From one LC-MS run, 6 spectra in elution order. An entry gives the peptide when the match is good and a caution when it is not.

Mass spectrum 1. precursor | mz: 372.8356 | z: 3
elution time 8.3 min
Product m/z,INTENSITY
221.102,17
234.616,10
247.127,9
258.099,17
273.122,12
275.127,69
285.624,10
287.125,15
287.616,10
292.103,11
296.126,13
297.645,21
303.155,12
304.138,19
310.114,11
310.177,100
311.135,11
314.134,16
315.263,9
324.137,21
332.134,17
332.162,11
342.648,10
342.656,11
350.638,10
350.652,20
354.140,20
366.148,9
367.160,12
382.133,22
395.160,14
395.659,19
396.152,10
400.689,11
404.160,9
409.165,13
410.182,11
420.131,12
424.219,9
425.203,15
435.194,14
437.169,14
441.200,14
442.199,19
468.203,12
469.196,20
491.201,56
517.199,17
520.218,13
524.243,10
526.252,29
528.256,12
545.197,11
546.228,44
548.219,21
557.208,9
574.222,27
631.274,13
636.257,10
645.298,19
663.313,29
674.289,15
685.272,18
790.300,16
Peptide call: (+57.02)-QMHHTDYK, probability 60% or QMH(+57.02)HTDYK, probability 5%
Same sequence; the site is what is uncertain.
Marked peaks (first sequence):
310.177: y2
491.201: internal HHTD
526.252: y4
663.313: y5
574.222: b4-17
354.140: internal HTD
645.298: y5-18
790.300: b6-17
674.289: b5-18
287.125: b4-18(2+)
425.203: y3
395.160: b6-18(2+)
296.126: b4(2+)
367.160: precursor-17(3+)
400.689: y6(2+)
332.162: y5(2+)
287.616: b4-17(2+)
404.160: b6(2+)

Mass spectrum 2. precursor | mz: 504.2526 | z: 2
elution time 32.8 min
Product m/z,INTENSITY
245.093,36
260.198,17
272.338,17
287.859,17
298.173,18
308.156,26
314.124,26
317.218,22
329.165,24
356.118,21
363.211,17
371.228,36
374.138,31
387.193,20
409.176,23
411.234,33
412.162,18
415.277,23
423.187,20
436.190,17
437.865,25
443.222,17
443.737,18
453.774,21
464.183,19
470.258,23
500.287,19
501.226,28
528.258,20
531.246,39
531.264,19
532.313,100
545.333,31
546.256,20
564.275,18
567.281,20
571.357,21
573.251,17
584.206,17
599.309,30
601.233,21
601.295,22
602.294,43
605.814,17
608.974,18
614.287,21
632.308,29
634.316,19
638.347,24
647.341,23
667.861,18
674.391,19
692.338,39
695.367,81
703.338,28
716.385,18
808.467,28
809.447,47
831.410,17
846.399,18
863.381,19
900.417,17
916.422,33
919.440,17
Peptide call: not identified

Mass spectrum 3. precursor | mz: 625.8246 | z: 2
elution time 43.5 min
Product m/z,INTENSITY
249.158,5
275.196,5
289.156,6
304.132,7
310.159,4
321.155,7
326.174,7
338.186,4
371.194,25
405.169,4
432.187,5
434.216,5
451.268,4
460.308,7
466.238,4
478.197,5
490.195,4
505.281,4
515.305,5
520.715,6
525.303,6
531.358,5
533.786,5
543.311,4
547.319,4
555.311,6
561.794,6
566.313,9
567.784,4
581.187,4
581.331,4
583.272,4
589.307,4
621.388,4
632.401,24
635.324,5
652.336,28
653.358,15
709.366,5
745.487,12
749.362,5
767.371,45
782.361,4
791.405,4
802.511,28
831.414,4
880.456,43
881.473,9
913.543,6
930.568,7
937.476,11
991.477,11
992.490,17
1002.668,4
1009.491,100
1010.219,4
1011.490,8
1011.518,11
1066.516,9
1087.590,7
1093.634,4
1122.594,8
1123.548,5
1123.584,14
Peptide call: unassigned

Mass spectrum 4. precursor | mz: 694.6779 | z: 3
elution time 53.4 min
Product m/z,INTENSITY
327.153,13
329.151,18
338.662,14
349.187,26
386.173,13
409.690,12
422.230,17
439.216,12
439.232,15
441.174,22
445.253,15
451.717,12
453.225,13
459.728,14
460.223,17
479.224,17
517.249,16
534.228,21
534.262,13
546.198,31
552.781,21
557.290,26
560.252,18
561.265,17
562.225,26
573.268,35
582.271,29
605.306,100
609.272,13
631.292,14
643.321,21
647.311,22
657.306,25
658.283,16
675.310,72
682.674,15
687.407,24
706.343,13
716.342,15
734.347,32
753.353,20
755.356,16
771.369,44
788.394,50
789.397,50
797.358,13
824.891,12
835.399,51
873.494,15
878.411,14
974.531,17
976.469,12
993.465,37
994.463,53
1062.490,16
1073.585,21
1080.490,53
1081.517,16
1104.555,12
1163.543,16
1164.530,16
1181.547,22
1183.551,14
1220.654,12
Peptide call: unidentified

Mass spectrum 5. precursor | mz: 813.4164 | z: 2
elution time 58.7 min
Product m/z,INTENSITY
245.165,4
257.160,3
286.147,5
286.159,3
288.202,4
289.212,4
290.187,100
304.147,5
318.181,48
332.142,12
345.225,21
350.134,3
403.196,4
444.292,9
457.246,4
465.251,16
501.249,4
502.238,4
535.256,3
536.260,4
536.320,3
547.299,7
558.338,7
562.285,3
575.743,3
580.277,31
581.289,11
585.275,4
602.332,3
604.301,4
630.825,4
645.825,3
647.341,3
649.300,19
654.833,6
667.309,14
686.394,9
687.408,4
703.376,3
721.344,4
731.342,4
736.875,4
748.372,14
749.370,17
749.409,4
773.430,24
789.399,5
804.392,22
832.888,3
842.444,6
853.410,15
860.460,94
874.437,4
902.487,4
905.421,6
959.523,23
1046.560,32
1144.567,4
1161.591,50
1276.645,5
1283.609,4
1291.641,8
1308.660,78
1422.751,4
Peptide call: (+57.02)-FLFDSVSSQNVGLR, probability 75%
Marked peaks:
290.187: a2
860.460: y8
1308.660: y12
1161.591: y11
318.181: b2
1046.560: y10
580.277: b4
773.430: y7
959.523: y9
345.225: y3
649.300: b5-18
465.251: b3
853.410: b7
748.372: b6-18
667.309: b5
581.289: y11(2+)
686.394: y6
444.292: y4
1291.641: y12-17
558.338: y5
654.833: y12(2+)
842.444: y8-18
1144.567: y11-17
288.202: y2
645.825: y12-18(2+)
350.134: internal FDS

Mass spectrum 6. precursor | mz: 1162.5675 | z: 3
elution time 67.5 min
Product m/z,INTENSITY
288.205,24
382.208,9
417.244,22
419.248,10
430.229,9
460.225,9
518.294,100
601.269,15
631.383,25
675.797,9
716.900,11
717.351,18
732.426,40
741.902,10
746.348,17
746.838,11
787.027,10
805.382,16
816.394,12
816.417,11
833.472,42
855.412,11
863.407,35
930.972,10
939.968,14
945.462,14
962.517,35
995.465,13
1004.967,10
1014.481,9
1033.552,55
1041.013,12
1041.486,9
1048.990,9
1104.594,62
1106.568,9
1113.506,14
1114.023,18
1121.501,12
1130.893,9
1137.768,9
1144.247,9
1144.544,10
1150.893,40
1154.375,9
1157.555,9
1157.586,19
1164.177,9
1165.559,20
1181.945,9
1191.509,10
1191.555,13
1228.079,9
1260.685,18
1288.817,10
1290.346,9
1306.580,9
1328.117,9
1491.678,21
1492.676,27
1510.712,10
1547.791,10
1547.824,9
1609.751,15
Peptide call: unknown

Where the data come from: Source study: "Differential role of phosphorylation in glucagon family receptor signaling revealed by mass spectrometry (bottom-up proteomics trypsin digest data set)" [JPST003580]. Organism of origin: Homo sapiens. The sample: strain: FreeStyle 293-F; material: cells; treatment: glucagon (1-29); dose: 1 µM; time: 10 min. Proteins were subjected to digestion with trypsin.